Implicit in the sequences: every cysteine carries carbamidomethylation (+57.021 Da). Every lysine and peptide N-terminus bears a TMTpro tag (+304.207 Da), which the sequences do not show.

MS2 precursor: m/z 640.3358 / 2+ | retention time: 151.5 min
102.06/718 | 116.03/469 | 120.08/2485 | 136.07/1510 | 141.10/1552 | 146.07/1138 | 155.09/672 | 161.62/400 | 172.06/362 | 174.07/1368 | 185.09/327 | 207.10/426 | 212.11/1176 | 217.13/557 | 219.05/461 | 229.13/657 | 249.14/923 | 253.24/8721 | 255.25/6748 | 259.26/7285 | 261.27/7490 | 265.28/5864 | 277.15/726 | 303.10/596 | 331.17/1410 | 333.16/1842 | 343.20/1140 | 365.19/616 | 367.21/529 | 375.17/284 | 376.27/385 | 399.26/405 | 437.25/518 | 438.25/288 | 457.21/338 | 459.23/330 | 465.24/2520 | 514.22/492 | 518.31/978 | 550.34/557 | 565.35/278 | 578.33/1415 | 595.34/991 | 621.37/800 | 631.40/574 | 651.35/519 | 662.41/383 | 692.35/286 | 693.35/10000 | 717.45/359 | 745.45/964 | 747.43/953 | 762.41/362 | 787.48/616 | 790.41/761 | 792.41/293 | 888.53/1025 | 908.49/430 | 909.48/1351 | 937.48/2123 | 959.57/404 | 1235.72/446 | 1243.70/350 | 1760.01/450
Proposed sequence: CLDPFPNL, 0.95
Mods: only the fixed ones
Error: -2.5 ppm
Matched intensity: 26%
Peptide ends: one end was not made by the enzyme
Order not fixed by the main ion series: P6-L8
Marked peaks:
- 343.20: y_3
- 465.24: b_1
- 578.33: b_2
- 693.35: b_3
- 790.41: b_4
- 937.48: b_5
- 437.25: a_1
- 550.34: a_2
- 762.41: a_4
- 909.48: a_5
- 457.21: internal DPFP
- 120.08: imm. F

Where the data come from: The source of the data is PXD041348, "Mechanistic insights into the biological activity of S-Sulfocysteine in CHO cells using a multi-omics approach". Biological source: Cricetulus griseus. Conditions of this sample: run type: fraction series; strain: CHO-K1 GS; material: cells; extract: tryptic peptides, high pH reversed-phase fraction; fraction: fraction 2. Protease used: trypsin. Measurements were performed with timsTOF Pro as the instrument.